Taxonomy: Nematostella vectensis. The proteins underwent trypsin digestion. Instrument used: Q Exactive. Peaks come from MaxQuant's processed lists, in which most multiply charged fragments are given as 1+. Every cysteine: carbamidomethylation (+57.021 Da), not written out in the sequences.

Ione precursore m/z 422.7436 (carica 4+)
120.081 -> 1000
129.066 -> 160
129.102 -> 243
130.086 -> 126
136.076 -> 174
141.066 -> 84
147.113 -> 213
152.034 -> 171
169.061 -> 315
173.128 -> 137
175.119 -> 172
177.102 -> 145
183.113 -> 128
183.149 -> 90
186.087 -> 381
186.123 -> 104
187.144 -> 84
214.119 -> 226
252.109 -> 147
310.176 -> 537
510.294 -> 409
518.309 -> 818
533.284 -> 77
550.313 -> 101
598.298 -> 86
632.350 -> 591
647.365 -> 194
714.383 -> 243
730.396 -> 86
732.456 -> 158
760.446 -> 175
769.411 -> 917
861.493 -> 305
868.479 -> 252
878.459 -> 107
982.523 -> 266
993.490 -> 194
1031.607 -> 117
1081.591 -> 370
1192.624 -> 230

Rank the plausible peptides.
KHGINPLTIGFSIYK [almost certain, 99%]

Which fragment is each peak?
120.081: imm. F | 129.102: y1-H2O | 130.086: y1-NH3 | 136.076: imm. Y | 147.113: y1 | 310.176: y2 | 510.294: y4 | 533.284: b5-NH3 | 550.313: b5 | 647.365: b6 | 714.383: y6 | 732.456: a7 | 760.446: b7 | 861.493: b8 | 1031.607: b10

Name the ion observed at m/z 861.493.
The signal at m/z 861.493 corresponds to b8, namely the first 8 residues (KHGINPLT), charge 1+.

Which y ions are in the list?
y1, y2, y4 and y6.

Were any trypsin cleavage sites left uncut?
1 in total, after K1.